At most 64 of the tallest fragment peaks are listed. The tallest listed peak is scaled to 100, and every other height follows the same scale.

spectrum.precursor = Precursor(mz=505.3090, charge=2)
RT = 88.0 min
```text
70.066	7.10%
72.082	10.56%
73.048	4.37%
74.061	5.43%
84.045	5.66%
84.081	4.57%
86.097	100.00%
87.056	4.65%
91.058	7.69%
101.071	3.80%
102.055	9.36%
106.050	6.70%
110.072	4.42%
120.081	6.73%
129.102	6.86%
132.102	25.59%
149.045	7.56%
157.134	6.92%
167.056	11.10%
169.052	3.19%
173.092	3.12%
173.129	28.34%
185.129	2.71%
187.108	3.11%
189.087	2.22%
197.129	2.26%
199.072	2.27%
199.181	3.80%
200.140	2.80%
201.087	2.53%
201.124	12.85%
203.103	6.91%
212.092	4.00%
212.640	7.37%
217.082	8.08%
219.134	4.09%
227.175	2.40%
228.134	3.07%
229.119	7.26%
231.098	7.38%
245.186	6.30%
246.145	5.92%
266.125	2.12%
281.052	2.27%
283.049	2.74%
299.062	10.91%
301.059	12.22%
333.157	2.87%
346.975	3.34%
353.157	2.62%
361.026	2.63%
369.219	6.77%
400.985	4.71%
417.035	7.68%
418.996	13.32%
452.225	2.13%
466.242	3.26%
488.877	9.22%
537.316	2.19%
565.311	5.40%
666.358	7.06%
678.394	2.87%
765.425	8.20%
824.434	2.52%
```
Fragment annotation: 132.102 (y(1) +L) | 245.186 (y(2) +L) | 201.124 (b(2) +SL) | 666.358 (b(6)) | 765.425 (b(7) +V) | 227.175 (y(2)-H2O) | 678.394 (y(6)-H2O) | 173.129 (a(2)) | 200.140 (int(QV-CO)) | 228.134 (int(QV)) | 266.125 (int(HQ)) | 353.157 (int(SHQ)) | 452.225 (int(SHQV)) | 466.242 (int(LSHQ)) | 72.082 (immonium V) | 84.045 (immonium Q-NH3) | 86.097 (immonium L/I) | 101.071 (immonium Q) | 110.072 (immonium H)
Ranked matches:
  SLLSHQVLL (fairly high)
Chemical formula: C46H80N12O13
Monoisotopic mass: 1008.5968 Da
Explained intensity: 48%
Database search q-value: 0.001
Source protein: Brefeldin A-inhibited guanine nucleotide-exchange protein 3 (ARFGEF3, Q5TH69)
Position in protein: 1717-1725
Species: Homo sapiens

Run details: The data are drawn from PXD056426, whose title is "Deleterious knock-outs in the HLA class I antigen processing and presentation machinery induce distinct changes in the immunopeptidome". Sampled organism(s): Homo sapiens. Conditions of this sample: strain: HAP1; material: cultured cells; extract: HLA class I immunopeptides (W6/32 immunoprecipitation). No digest: the peptides were measured without adding a protease. Instrument = Q Exactive HF; fragmentation = HCD.